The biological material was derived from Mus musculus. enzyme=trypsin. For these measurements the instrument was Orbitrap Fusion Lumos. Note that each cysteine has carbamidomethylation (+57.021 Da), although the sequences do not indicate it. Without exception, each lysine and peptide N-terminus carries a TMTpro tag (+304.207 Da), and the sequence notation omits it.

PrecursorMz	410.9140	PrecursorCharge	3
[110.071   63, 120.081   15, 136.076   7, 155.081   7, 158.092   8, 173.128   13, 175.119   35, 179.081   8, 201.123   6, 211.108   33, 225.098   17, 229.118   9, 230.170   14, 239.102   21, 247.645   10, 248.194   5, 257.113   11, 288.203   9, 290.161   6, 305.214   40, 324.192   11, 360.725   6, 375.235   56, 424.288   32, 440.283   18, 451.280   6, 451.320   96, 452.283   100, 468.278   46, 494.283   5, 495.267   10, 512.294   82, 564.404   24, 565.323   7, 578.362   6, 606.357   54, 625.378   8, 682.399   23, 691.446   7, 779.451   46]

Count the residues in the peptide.
Number of residues: 8.

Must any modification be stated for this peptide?
No modification to report.

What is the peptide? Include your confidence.
FPGIHSLR
Estimated probability: 99%
Runners-up: -

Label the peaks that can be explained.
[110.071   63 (Imm-H), 120.081   15 (Imm-F), 136.076   7 (unknown), 155.081   7 (int. PG), 158.092   8 (y1-NH3), 173.128   13 (int. SL-CO), 175.119   35 (y1), 179.081   8 (unknown), 201.123   6 (int. SL), 211.108   33 (unknown), 225.098   17 (int. HS), 229.118   9 (unknown), 230.170   14 (unknown), 239.102   21 (unknown), 247.645   10 (y4-H2O++), 248.194   5 (unknown), 257.113   11 (unknown), 288.203   9 (y2), 290.161   6 (unknown), 305.214   40 (intact tag), 324.192   11 (unknown), 360.725   6 (unknown), 375.235   56 (y3), 424.288   32 (a1), 440.283   18 (unknown), 451.280   6 (unknown), 451.320   96 (unknown), 452.283   100 (b1), 468.278   46 (unknown), 494.283   5 (y4-H2O), 495.267   10 (y4-NH3), 512.294   82 (y4), 564.404   24 (unknown), 565.323   7 (unknown), 578.362   6 (a3), 606.357   54 (b3), 625.378   8 (y5), 682.399   23 (y6), 691.446   7 (unknown), 779.451   46 (y7)]

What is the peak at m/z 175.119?
The ion at m/z 175.119 is y1, corresponding to the last residue (R), charge 1+.

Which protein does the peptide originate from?
Platelet-derived growth factor receptor beta (Pdgfrb, P05622), residues 991 to 998.

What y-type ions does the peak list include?
y1, y2, y3, y4, y5, y6 and y7.